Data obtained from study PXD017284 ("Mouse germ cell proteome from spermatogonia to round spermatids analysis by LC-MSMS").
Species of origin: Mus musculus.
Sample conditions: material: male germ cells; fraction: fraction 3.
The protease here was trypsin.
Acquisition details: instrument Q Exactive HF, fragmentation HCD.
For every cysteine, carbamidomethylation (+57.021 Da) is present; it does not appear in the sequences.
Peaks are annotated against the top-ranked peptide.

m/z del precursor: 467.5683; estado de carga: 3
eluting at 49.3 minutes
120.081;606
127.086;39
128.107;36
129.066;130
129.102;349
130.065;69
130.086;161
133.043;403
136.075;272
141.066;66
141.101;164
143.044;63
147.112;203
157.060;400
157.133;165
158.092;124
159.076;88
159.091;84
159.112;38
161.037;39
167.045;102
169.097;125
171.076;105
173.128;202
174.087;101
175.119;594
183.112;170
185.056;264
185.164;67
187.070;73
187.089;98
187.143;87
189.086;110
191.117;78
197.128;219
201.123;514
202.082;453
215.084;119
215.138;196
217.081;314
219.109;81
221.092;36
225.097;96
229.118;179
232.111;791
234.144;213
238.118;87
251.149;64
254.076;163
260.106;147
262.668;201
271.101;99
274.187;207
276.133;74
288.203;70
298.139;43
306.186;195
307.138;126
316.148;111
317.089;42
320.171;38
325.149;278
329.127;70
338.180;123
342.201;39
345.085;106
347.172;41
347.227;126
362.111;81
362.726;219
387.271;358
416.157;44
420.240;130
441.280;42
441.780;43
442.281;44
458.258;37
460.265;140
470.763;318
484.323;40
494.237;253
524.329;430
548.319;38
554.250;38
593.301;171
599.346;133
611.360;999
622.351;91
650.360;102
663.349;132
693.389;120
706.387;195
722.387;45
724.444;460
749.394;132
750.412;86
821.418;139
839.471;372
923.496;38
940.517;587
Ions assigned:
- y1, 175.119
- y2, 274.187
- y3, 387.271
- y4, 524.329
- y4^2, 262.668
- y5, 611.360
- y5^2, 306.186
- y6, 724.444
- y6^2, 362.726
- y7, 839.471
- y7^2, 420.240
- y8, 940.517
- y8^2, 470.763
- b2, 202.082
- b3, 362.111
- y1-NH3, 158.092
- y8-NH3, 923.496
- b2-NH3, 185.056
- b3-NH3, 345.085
- a2, 174.087
- int(VTD-H2O), 298.139
- int(VTD), 316.148
- int(ISH-H2O), 320.171
- int(ISH), 338.180
- immonium C(cam), 133.043
Candidate sequences:
  SNCVTDISHLVR: 99%
Mods: only the fixed ones
Calculated monoisotopic mass: 1399.6878 Da
Mass error: -3.4 ppm
Source protein: Nuclear autoantigenic sperm protein (Nasp, Q99MD9)
Location: 692-703
Species: Mus musculus
Neutral mass: 1399.683 Da
Specificity: one end was not made by the enzyme
Order not fixed by the main ion series: S1-N2